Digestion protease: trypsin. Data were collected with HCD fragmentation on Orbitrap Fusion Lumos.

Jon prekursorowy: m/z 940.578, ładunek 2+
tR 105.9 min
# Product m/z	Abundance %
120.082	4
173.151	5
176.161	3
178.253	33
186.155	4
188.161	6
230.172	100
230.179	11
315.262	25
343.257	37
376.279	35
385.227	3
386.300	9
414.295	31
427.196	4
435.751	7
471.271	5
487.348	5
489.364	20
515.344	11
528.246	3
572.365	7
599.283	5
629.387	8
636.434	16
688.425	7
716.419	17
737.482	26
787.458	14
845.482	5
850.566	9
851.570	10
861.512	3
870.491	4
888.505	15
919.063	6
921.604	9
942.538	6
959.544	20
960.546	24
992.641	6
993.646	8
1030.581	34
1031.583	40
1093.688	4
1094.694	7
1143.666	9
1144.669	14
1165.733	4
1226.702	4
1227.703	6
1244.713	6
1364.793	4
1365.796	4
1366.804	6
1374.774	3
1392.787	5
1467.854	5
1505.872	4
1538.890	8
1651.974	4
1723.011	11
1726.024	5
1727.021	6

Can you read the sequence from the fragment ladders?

The 2+ precursor ion, m/z 940.578, has neutral mass 1879.141 Da.

y series (read from the C-terminus; start 19.018, water plus a proton):
y1 376.279: +357.261 = K(+229.16)
y2 489.364: +113.085 = L/I
y3 636.434: +147.070 = F
y4 737.482: +101.048 = T
y5 850.566: +113.084 = L/I
y6 921.604: +71.038 = A
y7 992.641: +71.037 = A
y8 1093.688: +101.047 = T
y? 1365.796: +272.108 = an unassigned stretch
Remaining mass between the last y ion and MH+: 514.35 = an unassigned stretch

Beginning at a proton (1.007), read the b ions from the N-terminus:
b1 343.257: +342.250 = L/I with the terminal +229.16
b2 414.295: +71.038 = A
b3 515.344: +101.049 = T
b4 572.365: +57.021 = G
b5 629.387: +57.022 = G
b6 716.419: +87.032 = S
b7 787.458: +71.039 = A
b8 888.505: +101.047 = T
b9 959.544: +71.039 = A
b10 1030.581: +71.037 = A
b11 1143.666: +113.085 = L/I
b12 1244.713: +101.047 = T
What remains between the final b ion and the whole peptide (MH+, less water)? 617.43 = an unassigned stretch

(+229.16)-LATGGSATAAITFLK(+229.16) is the matched peptide, and its calculated mass is 1879.118 Da. Caveat: nothing in these steps tells L from I.

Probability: 99%
Ions assigned: 376.279 (y1 +K(+229.16)), 489.364 (y2 +L), 636.434 (y3 +F), 737.482 (y4 +T), 850.566 (y5 +I), 921.604 (y6 +A), 992.641 (y7 +A), 1093.688 (y8 +T), 1365.796 (y12), 343.257 (b1 +(+229.16)-L), 414.295 (b2 +A), 515.344 (b3 +T), 572.365 (b4 +G), 629.387 (b5 +G), 716.419 (b6 +S), 787.458 (b7 +A), 888.505 (b8 +T), 959.544 (b9 +A), 1030.581 (b10 +A), 1143.666 (b11 +I), 1244.713 (b12 +T), 870.491 (b8-H2O), 1226.702 (b12-H2O), 315.262 (a1), 386.300 (a2), 487.348 (a3), 688.425 (a6), 120.082 (immonium F), 230.172 (cleaved tag), 960.546 (b9 13C), 1031.583 (b10 13C), 1366.804 (y12 13C)